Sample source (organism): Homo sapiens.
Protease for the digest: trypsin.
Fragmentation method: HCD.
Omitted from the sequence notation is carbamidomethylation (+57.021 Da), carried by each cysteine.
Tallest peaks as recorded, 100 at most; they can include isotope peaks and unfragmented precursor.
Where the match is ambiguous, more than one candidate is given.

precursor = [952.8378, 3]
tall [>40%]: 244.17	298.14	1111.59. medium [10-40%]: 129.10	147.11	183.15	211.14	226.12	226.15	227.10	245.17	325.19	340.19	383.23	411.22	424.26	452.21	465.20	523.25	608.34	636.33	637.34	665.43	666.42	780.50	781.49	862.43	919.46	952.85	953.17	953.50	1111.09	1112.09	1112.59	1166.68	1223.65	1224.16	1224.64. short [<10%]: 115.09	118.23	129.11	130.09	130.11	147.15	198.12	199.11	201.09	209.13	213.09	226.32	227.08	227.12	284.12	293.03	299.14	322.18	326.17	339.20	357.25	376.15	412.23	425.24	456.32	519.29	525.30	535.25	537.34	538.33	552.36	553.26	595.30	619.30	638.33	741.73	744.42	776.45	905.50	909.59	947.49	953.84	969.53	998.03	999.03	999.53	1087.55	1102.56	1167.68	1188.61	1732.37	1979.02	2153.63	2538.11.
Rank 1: LPEAPQPEGPATSSSLQEQKPLN[Deamidated]VIPK
Estimated confidence: 0.85
Alternative assignments: LPEAPQPEGPATSSSLQEQ[Deamidated]KPLNVIPK (0.10)
Too few site-determining ions to place the modification firmly.
Modifications: deamidation on N23; Formula: C126H206N32O43; Monoisotopic mass: 2855.4917 Da; Bonds covered: 15 of 26; Protein: Integrin beta-1-binding protein 2 (ITGB1BP2, Q9UKP3); Location: 69-95; Protein's organism: Homo sapiens
Explained peaks, assuming the first:
* 147.11 = y1
* 244.17 = y2
* 357.25 = y3
* 456.32 = y4
* 781.49 = y7
* 909.59 = y8
* 1166.68 = y10
* 969.53 = y18 2+
* 998.03 = y19 2+
* 1111.09 = y21 2+
* 1223.65 = y23 2+
* 211.14 = b2
* 340.19 = b3
* 411.22 = b4
* 636.33 = b6
* 862.43 = b8
* 919.46 = b9
* 1087.55 = b11
* 1188.61 = b12
* 129.10 = y1-H2O
* 130.09 = y1-NH3
* 226.15 = y2-H2O
* 1102.56 = y21-NH3 2+
* 322.18 = b3-H2O
* 183.15 = a2
* 383.23 = a4
* 608.34 = a6
* 198.12 = PQ-CO internal
* 199.11 = PE-CO internal
* 201.09 = EA internal
* 226.12 = PQ internal
* 227.10 = PE internal
* 284.12 = PEG internal
* 298.14 = PEA internal
* 326.17 = PLN[Deamidated] internal
* 425.24 = PLN[Deamidated]V internal
* 452.21 = PQPE internal
* 523.25 = PEAPQ internal
* 538.33 = PLN[Deamidated]VI internal
* 553.26 = PEGPAT internal
* 130.11 = y1-H2O isotope
* 245.17 = y2 isotope
* 299.14 = PEA internal isotope
* 412.23 = b4 isotope
* 637.34 = b6 isotope
* 638.33 = b6 2nd isotope
* 1111.59 = y21 2+ isotope
* 1112.09 = y21 2+ 2nd isotope
* 1112.59 = y21 2+ 3rd isotope